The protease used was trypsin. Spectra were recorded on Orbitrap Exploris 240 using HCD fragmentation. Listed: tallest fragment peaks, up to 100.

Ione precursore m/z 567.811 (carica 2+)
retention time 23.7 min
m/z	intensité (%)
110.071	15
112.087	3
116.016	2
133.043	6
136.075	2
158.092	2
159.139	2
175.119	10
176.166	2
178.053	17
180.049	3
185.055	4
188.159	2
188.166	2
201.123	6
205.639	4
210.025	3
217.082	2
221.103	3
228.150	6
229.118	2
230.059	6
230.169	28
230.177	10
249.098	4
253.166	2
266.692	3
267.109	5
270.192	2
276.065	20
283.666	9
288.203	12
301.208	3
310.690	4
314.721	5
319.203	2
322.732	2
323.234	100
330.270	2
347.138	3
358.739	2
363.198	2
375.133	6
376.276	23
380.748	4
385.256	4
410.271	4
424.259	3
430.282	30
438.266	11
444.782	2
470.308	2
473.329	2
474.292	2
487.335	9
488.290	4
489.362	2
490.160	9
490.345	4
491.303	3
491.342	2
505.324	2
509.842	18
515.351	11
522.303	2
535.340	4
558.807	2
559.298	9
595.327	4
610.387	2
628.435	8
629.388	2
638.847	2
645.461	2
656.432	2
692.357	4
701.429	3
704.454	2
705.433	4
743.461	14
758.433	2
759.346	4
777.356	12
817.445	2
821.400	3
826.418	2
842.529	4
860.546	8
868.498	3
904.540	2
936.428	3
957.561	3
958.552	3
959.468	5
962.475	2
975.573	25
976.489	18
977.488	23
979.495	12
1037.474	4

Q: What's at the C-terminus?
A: K, that is, lysine.

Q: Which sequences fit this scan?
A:
- C[+57.0215]DVDIRK[+229.1629] [fairly confident, 85%]

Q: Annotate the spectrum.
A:
430.282 → y5++
230.169 → whole tag
376.276 → y1
276.065 → b2
743.461 → y4-NH3
515.351 → y2-NH3
559.298 → parent-NH3++
490.160 → b4
628.435 → y3-NH3
375.133 → b3
133.043 → a1
842.529 → y5-NH3
380.748 → y4++
759.346 → b6
112.087 → immonium R-NH3
347.138 → a3
957.561 → y6-NH3
558.807 → parent-H2O++
645.461 → y3